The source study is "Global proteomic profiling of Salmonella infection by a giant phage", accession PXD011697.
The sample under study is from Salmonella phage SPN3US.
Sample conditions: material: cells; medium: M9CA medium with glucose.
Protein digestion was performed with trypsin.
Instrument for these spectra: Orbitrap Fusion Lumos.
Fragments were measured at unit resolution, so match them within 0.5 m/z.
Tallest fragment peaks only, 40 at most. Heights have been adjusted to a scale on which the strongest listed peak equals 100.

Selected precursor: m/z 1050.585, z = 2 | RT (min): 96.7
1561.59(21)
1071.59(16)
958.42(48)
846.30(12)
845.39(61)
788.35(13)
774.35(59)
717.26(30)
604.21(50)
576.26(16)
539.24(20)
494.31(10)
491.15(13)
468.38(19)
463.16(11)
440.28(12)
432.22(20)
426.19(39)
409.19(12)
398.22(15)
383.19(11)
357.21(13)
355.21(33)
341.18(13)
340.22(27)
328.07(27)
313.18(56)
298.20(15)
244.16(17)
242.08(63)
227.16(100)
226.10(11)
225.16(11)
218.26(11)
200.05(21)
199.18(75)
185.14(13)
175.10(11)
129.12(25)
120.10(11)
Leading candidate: IILQAPDDYLLAGIGDTLAK
ID confidence: 0.99
Elemental formula: C96H158N22O30 | Intensity explained: 62% | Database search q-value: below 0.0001 | Precursor neutral mass: 2099.155 Da
Fragment ions: 227.16 b2; 199.18 a2; 845.39 y9; 774.35 y8; 313.18 y3-H2O; 604.21 y6; 958.42 y10; 717.26 y7; 340.22 b3; 129.12 y1-H2O; 1561.59 y15; 432.22 y4; 539.24 b5; 468.38 b4; 1071.59 y11; 846.30 y9 isotope; 440.28 a4; 218.26 y2